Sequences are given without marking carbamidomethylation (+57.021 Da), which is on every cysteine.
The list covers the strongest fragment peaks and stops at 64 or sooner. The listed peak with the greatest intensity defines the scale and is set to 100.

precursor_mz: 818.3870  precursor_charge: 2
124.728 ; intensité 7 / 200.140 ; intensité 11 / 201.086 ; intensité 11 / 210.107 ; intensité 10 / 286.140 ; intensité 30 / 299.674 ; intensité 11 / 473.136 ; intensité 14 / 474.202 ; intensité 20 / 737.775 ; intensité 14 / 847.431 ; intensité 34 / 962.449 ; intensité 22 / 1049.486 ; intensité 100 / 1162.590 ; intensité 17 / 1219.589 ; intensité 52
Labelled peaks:
b3 286.140
b5 474.202
y8 847.431
y9 962.449
y10 1049.486
y12 1219.589
Plausible peptides:
* GDIMGISDGDIQTTGR - 0.90
Modifications: none; Elemental formula: C65H110N20O27S; Calculated mass: 1634.7570 Da; Mass error: +1.5 ppm; Intensity explained: 73%; Cleavages seen: 6 of 15; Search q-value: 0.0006; Taxon: Pseudoramibacter alactolyticus; Precursor neutral mass: 1634.759 Da

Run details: The study covers Anaerostipes caccae and Pseudoramibacter alactolyticus. Sample conditions: material: cells; time: mid-exponential phase. Digest: trypsin. Acquired on Q Exactive with HCD.